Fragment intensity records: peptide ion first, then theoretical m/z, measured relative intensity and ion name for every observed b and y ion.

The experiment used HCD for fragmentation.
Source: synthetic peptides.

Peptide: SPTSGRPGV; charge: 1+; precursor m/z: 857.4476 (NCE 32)
185.092	4	b2
272.160	26	y3
286.140	6	b3
373.172	6	b4
430.193	4	b5
485.283	4	y5
572.315	5	y6
586.294	100	b6
673.363	9	y7
740.369	9	b8

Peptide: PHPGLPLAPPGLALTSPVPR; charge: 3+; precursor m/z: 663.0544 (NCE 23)
235.119	4	b2
272.172	2	y2
300.169	2	b6^2
356.711	2	b7^2
392.229	5	b8^2
440.756	7	b9^2
468.293	16	y4
489.282	1	b10^2
502.277	5	b5
517.793	4	b11^2
554.330	2	y11^2
555.325	18	y5
574.335	13	b12^2
602.856	100	y12^2
609.853	31	b13^2
638.375	5	y13^2
656.373	29	y6
666.395	24	b14^2
712.414	4	b7
716.919	12	b15^2
743.443	4	y15^2
769.457	12	y7
783.451	49	b8
840.494	9	y8
877.022	3	y18^2
880.504	2	b9
1010.599	2	y10
1034.578	2	b11
1107.652	11	y11
1147.662	2	b12
1204.705	3	y12
1218.699	3	b13

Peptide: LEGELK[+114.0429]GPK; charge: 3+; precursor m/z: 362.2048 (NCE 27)
147.113	18	y1
243.134	35	b2
244.166	21	y2
272.166	2	y4^2
300.155	14	b3
301.187	100	y3
328.708	5	y5^2
393.229	27	y6^2
421.740	8	y7^2
429.198	16	b4
542.282	6	b5
543.325	35	y4
656.409	29	y5
785.452	28	y6
842.473	3	y7

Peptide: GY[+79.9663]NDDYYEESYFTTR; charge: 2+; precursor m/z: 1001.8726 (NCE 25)
175.119	6	y1
301.058	7	b2
377.214	19	y3
415.101	7	b3
524.283	26	y4
530.128	9	b4
645.155	19	b5
687.346	9	y5
774.378	32	y6
808.219	10	b6
903.421	30	y7
971.282	7	b7
1032.463	68	y8
1195.527	100	y9
1358.590	26	y10
1473.617	8	y11

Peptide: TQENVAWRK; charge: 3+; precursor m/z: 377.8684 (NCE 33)
147.113	8	y1
230.114	23	b2
245.150	3	y3^2
280.669	7	y4^2
303.214	13	y2
330.203	4	y5^2
359.156	7	b3
387.224	3	y6^2
451.746	3	y7^2
473.199	8	b4
489.293	68	y3
560.330	100	y4
572.267	3	b5
659.399	20	y5
773.442	15	y6
902.484	3	y7

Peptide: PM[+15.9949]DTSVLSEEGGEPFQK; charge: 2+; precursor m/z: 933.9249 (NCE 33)
147.113	9	y1
245.095	36	b2
275.171	17	y2
360.122	35	b3
422.240	6	y3
461.170	21	b4
519.293	100	y4
548.202	11	b5
647.271	8	b6
648.335	2	y5
705.357	4	y6
760.355	5	b7
762.378	19	y7
891.421	8	y8
1020.463	6	y9
1107.495	25	y10
1220.579	17	y11
1319.648	5	y12
1348.557	2	b13
1406.680	8	y13
1507.728	3	y14
1622.754	4	y15